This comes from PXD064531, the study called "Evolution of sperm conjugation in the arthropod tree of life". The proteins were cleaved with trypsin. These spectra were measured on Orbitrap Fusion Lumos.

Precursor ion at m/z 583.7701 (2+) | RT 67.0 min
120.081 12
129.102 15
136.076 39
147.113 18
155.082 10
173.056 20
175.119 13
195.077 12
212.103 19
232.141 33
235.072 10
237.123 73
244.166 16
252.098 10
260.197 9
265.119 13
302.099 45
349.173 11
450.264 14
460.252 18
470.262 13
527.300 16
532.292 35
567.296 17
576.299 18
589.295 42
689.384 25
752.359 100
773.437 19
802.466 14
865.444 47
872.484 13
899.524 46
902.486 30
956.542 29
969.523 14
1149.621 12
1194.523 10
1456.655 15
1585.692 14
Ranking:
* DGELYELDGR | 99%
Matched intensity: 38%; Backbone bonds with an ion: 7 of 9; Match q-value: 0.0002; Protein match: Ubiquitin carboxyl-terminal hydrolase (g.23747, A0A1B6GNB3); Residues: 173-182; Measured neutral mass: 1165.526 Da; Order not fixed by the main ion series: D1-G2, L7-D8
Explained peaks: 752.359 (y6) | 865.444 (y7) | 302.099 (b3) | 589.295 (y5) | 136.076 (imm. Y) | 232.141 (y2) | 173.056 (b2) | 460.252 (y4) | 175.119 (y1)
Probably co-isolated: NPGPLLNLSDK, 2+, precursor 584.32. Ions: 147.113 (y1) | 212.103 (b2) | 349.173 (y3) | 576.299 (y5) | 689.384 (y6) | 802.466 (y7) | 899.524 (y8) | 956.542 (y9)